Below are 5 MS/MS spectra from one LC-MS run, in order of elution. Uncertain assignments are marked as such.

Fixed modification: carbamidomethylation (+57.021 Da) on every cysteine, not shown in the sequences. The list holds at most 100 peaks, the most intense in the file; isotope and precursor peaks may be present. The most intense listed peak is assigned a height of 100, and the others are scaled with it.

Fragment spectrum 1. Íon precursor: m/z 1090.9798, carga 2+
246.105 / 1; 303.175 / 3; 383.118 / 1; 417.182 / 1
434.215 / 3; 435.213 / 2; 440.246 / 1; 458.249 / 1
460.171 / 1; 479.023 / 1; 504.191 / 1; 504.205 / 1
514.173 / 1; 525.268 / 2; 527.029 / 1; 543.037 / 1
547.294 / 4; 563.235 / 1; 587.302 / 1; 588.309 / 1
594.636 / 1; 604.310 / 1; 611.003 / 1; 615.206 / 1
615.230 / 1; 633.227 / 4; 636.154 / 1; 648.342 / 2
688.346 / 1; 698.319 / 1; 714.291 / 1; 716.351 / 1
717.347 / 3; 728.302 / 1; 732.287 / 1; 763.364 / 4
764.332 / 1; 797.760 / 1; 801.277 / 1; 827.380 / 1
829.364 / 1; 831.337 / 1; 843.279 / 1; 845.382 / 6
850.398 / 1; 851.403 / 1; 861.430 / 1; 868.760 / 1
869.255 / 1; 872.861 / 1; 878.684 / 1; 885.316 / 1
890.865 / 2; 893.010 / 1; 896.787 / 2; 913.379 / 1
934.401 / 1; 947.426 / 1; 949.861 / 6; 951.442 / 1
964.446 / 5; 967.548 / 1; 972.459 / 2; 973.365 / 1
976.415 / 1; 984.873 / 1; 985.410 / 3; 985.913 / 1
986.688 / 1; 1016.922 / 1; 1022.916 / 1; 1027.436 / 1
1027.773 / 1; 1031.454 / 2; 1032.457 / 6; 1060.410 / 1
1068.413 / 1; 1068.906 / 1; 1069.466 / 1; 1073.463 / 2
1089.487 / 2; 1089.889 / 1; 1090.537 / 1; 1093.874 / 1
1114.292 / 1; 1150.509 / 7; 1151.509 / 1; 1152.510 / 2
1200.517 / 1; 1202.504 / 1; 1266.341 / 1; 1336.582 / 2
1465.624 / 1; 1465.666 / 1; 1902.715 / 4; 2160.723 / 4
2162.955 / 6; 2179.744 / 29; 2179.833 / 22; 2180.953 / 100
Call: LVTSGEEEWGENSDTIMQR, firm, 99%
Chemical formula: C90H141N25O36S; Measured neutral mass: 2179.945 Da
Labelled peaks:
  303.175 y2
  434.215 y3
  547.294 y4
  648.342 y5
  763.364 y6
  850.398 y7
  964.446 y8
  1150.509 y10
  1336.582 y11
  1465.624 y12
  890.865 y15^2+
  934.401 y16^2+
  458.249 b5
  587.302 b6
  716.351 b7
  845.382 b8
  1031.454 b9
  417.182 y3-NH3
  947.426 y8-NH3
  976.415 y17-NH3^2+
  440.246 b5-H2O
  698.319 b7-H2O
  827.380 b8-H2O
  688.346 a7
  2180.953 precursor
  1151.509 y10 isotope
  1152.510 y10 2nd isotope

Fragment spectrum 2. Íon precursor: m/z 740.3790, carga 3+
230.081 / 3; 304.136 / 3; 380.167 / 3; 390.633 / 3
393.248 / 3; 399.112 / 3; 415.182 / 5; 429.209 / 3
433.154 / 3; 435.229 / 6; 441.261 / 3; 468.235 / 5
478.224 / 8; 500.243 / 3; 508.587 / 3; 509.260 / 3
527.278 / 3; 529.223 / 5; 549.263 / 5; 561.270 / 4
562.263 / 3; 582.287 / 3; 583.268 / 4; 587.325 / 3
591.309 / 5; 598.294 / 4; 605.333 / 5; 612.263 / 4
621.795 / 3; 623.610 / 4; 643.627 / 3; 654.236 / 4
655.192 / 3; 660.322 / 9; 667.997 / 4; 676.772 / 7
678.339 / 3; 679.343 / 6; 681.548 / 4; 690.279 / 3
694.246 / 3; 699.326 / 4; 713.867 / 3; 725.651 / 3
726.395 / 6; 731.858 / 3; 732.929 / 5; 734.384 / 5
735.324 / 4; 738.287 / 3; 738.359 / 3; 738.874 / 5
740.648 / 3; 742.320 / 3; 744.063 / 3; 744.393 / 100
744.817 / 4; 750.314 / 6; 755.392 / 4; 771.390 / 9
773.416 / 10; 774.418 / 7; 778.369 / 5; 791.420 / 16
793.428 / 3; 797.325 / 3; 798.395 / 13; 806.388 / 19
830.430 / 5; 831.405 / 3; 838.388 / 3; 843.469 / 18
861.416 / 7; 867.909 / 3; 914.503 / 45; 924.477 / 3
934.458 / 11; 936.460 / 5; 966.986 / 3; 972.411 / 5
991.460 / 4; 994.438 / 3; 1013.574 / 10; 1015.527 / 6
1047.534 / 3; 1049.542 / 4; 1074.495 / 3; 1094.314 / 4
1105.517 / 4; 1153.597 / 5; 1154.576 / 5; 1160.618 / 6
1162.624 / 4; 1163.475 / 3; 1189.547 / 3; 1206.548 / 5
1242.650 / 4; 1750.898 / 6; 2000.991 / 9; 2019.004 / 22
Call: TVSYQVIGEDNVAVPSHLYK, good, 90%
Chemical formula: C100H155N25O32; Measured neutral mass: 2218.115 Da
Labelled peaks:
  744.393 y6
  843.469 y7
  914.503 y8
  1013.574 y9
  1242.650 y11
  771.390 y14^2+
  2019.004 y18
  678.339 b6
  791.420 b7
  1206.548 b11
  726.395 y6-H2O
  1750.898 y16-H2O
  2000.991 y18-H2O
  561.270 b5-H2O
  660.322 b6-H2O
  773.416 b7-H2O
  830.430 b8-H2O
  831.405 b8-NH3
  1074.495 b10-H2O
  1189.547 b11-NH3
  734.384 precursor-H2O^3+
  415.182 internal-IGED
  435.229 internal-PSHL
  478.224 internal-VSYQ
  598.294 internal-PSHLY
  774.418 b7-H2O isotope

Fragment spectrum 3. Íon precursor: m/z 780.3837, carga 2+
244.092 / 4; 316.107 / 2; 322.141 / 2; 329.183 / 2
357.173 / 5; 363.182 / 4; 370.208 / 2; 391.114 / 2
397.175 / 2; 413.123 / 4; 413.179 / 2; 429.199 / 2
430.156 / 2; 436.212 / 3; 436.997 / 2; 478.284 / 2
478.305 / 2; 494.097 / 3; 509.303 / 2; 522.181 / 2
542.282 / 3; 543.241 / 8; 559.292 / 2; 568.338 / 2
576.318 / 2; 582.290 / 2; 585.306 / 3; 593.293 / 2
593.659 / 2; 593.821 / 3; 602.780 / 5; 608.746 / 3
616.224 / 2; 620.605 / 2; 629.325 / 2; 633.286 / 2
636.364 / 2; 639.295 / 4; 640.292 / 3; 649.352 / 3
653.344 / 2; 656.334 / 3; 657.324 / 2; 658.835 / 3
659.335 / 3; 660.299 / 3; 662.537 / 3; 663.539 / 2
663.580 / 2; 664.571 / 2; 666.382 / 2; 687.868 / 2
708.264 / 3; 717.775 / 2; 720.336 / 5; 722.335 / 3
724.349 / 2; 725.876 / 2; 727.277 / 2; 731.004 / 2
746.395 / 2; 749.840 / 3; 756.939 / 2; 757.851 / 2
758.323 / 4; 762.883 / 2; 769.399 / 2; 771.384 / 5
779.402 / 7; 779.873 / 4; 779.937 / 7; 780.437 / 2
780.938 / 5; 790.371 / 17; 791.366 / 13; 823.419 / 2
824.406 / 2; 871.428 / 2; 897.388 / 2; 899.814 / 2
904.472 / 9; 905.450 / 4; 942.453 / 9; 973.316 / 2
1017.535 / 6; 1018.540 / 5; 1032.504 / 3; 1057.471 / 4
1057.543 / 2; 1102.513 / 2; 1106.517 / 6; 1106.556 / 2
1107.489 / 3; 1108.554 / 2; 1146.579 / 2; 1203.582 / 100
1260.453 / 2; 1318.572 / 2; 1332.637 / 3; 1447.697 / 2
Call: INEGELIAEVETDK, firm, 99%
Chemical formula: C66H110N16O27; Measured neutral mass: 1558.753 Da
Labelled peaks:
  363.182 y3
  720.336 y6
  904.472 y8
  1017.535 y9
  1146.579 y10
  1203.582 y11
  1332.637 y12
  357.173 b3
  543.241 b5
  769.399 b7
  593.293 y11-H2O^2+
  397.175 b4-NH3
  639.295 b6-NH3
  823.419 b8-NH3
  329.183 a3
  771.384 precursor-H2O^2+
  640.292 b6-NH3 isotope
  1018.540 y9 isotope

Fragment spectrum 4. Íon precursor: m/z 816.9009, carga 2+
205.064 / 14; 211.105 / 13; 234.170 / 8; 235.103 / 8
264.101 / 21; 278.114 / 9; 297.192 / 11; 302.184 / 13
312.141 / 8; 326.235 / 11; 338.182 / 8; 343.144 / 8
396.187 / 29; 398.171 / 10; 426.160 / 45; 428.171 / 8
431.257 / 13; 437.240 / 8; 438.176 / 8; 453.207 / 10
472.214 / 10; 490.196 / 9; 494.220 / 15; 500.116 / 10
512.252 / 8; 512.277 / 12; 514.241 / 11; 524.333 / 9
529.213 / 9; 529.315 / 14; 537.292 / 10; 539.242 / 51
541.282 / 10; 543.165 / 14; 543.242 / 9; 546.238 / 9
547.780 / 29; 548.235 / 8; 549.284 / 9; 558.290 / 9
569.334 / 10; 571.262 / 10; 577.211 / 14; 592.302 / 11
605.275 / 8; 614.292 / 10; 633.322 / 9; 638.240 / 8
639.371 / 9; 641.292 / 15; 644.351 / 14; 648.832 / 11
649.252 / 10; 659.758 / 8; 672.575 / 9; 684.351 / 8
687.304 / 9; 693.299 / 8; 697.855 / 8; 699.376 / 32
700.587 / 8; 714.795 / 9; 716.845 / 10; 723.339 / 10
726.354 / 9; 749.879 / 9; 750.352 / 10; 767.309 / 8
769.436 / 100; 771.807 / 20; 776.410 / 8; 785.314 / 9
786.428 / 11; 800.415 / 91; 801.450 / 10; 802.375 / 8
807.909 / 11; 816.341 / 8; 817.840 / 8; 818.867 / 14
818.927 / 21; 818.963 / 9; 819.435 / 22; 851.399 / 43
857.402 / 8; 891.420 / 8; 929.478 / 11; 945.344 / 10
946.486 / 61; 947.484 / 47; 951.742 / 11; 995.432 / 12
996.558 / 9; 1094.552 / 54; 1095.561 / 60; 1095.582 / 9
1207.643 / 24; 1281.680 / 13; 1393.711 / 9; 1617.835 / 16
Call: FDYIFFTGNPQVGK, good, 90%
Chemical formula: C79H109N17O21; Measured neutral mass: 1631.787 Da
Labelled peaks:
  431.257 y4
  699.376 y7
  800.415 y8
  1094.552 y10
  547.780 y10^2+
  1207.643 y11
  426.160 b3
  539.242 b4
  929.478 y9-H2O
  235.103 a2
  398.171 a3
  807.909 precursor-H2O^2+
  396.187 internal-FFT
  453.207 internal-FFTG
  1095.561 y10 isotope

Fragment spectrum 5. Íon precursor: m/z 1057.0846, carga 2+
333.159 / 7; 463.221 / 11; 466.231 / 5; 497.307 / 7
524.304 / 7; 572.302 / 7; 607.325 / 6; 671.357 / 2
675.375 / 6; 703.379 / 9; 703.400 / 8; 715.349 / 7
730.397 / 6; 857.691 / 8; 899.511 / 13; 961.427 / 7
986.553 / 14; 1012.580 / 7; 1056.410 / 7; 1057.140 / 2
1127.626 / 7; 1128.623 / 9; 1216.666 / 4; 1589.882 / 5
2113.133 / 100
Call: VPDVLFTTIDLPVDATVIGK, tentative, 60%
Measured neutral mass: 2112.155 Da
Labelled peaks:
  703.400 y7
  899.511 y9
  1012.580 y10
  1127.626 y11
  1589.882 y15
  524.304 b5
  986.553 b9
  572.302 internal-PDVLF

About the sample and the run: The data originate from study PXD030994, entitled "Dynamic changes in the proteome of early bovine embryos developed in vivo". The biological source of the sample is Bos taurus. Sample details: strain: Holstein (donor dams); material: pooled embryos; setting: developed in vivo; time: 8-12 cell stage. Cleavage enzyme: trypsin. Analysis was carried out on timsTOF Pro.